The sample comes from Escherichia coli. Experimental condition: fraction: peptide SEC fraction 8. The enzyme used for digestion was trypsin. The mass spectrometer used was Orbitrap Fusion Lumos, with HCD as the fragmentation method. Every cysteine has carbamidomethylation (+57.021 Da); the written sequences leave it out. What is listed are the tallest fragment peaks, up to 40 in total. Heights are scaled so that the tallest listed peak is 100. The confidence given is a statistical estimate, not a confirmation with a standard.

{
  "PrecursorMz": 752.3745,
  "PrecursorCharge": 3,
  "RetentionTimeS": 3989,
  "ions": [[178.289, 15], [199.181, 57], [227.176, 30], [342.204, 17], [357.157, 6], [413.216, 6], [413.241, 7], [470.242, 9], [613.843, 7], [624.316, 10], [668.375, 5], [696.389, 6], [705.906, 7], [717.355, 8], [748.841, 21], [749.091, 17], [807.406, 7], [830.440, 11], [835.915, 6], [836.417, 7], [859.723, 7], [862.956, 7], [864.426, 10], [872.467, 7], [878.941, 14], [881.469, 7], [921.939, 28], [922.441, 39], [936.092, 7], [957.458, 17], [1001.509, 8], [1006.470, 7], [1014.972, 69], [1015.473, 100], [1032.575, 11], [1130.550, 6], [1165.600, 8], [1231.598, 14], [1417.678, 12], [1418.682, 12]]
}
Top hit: LIDAN[+0.9840]GGPVWTEEGFAALHEK (confidence 99%)
Molecular formula: C102H151N25O33 | Monoisotopic mass: 2254.0906 Da | Error: +4.9 ppm | Matched intensity: 72% | Backbone bonds with an ion: 13 of 20 | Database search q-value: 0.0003 | Source protein: ATP-dependent RNA helicase HrpA (hrpA, P43329) | Neutral mass: 2254.102 Da | Order not shown by the fragments: P8-V9, G14-F15, A16-L18, H19-K21
Peak assignments: 413.216 y3 | 668.375 y6 | 872.467 y8 | 1001.509 y9 | 1130.550 y10 | 1231.598 y11 | 1417.678 y12 | 807.406 y14++ | 835.915 y15++ | 864.426 y16++ | 921.939 y17++ | 957.458 y18++ | 1014.972 y19++ | 227.176 b2 | 342.204 b3 | 413.241 b4 | 199.181 a2 | 836.417 y15++ M+1 | 922.441 y17++ M+1 | 1015.473 y19++ M+1 | 1418.682 y12 M+1